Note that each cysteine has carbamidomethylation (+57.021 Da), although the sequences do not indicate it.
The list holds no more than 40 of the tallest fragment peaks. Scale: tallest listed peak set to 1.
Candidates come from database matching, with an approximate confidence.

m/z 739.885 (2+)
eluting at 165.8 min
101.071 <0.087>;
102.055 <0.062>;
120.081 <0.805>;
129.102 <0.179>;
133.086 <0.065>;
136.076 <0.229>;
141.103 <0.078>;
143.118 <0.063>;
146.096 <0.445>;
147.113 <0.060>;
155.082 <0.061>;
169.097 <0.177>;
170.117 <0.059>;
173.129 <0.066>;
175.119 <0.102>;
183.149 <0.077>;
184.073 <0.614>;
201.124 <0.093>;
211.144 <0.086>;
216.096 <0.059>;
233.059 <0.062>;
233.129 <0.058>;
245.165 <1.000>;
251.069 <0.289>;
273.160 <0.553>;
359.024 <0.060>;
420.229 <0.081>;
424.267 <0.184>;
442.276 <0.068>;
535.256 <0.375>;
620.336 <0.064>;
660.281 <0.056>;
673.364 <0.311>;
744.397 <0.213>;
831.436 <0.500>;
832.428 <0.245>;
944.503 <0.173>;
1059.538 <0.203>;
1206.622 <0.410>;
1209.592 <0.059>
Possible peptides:
1. (+26.02)-VFFDISAGSSPLGR, 0.85
Share of listed intensity explained: 64%; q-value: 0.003; Organism: Chlorella vulgaris; Observed mass: 1477.755 Da; Residues the ladder does not order: V1-F2, G8-S10, P11-G13
Explained peaks:
mz,ion
120.081,immonium F
173.129,internal IS-CO
175.119,y1
183.149,internal PL-CO
201.124,internal IS
211.144,internal PL
216.096,internal SAG
245.165,a2
273.160,b2
420.229,b3
424.267,y4-H2O
442.276,y4
535.256,b4
673.364,y7
744.397,y8
831.436,y9
944.503,y10
1059.538,y11
1206.622,y12

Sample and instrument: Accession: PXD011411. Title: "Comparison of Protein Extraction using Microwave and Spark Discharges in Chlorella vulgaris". The specimen is from Chlorella vulgaris. Sample details: material: whole cells; treatment: spark discharge; extract: pellet; time: directly processed. Protein cleavage by trypsin. Acquired on Q Exactive with HCD.